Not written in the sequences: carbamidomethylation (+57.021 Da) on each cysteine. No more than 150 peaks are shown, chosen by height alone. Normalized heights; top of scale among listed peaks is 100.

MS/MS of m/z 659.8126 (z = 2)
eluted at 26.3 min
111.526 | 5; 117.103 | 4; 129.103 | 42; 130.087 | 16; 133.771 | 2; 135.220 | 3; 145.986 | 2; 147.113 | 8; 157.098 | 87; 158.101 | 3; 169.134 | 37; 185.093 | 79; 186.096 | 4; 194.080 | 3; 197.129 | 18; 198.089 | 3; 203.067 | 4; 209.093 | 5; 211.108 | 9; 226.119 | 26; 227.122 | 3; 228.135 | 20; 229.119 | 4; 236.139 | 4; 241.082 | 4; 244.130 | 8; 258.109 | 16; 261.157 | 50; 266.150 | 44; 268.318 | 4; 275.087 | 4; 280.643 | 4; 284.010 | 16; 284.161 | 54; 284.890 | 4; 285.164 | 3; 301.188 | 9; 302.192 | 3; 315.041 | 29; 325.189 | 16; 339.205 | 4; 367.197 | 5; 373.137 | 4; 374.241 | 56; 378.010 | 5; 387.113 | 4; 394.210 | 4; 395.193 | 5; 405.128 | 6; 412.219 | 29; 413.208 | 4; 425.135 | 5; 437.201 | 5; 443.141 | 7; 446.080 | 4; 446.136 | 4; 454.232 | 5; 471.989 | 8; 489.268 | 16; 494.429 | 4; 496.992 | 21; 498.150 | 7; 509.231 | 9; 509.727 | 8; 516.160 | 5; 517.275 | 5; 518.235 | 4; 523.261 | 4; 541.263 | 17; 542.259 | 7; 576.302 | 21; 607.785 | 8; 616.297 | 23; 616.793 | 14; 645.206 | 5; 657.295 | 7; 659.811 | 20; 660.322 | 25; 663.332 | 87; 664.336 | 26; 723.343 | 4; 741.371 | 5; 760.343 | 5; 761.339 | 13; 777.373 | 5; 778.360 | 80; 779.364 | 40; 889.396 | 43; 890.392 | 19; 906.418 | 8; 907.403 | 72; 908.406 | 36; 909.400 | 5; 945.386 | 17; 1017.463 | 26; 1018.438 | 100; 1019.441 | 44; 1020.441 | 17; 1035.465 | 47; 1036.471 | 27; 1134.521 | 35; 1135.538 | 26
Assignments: y9-NH3 (1018.44) | y6 (663.33) | a2 (157.10) | y7 (778.36) | b2 (185.09) | y8 (907.40) | y3 (374.24) | b3 (284.16) | y2 (261.16) | y9 (1035.47) | b3-H2O (266.15) | y9-NH3 isotope (1019.44) | y8-H2O (889.40) | y1-H2O (129.10) | y7 isotope (779.36) | int(PV-CO) (169.13) | y8 isotope (908.41) | y10 (1134.52) | b4 (412.22) | y9 isotope (1036.47) | y6 isotope (664.34) | y11^2 (616.30) | y5 (576.30) | prec^2 (659.81) | int(VQ) (228.14) | y8-H2O isotope (890.39) | int(PV) (197.13) | b9 (945.39) | b5 (541.26) | y9-NH3 2nd isotope (1020.44) | int(QE) (258.11) | y1-NH3 (130.09) | y4 (489.27) | int(PVQ) (325.19) | y11^2 isotope (616.79) | y7-NH3 (761.34) | y9-H2O^2 (509.23) | y2-NH3 (244.13) | y1 (147.11) | y11-NH3^2 (607.79) | int(N[Deamidated]SSD) (405.13) | b4-NH3 (395.19) | y7-H2O (760.34) | int(PVQE) (454.23) | b4-H2O (394.21) | int(QEN[Deamidated]) (373.14) | y9^2 (518.24) | int(DL) (229.12) | int(N[Deamidated]S) (203.07) | b2 isotope (186.10) | b3 isotope (285.16) | a2 isotope (158.10)
ID: SPVQEN[Deamidated]SSDLNK, 99%
Elemental formula: C53H87N15O24
Mass error: +4.4 ppm
Share of listed intensity explained: 80%
Bond coverage: 11 of 11
From protein: Claudin domain-containing protein 1 (CLDND1, Q9NY35)
Taxon: Homo sapiens
Measured neutral mass: 1317.611 Da

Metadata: Organism(s): Homo sapiens. Proteins were subjected to digestion with trypsin. Which fragmentation method? HCD.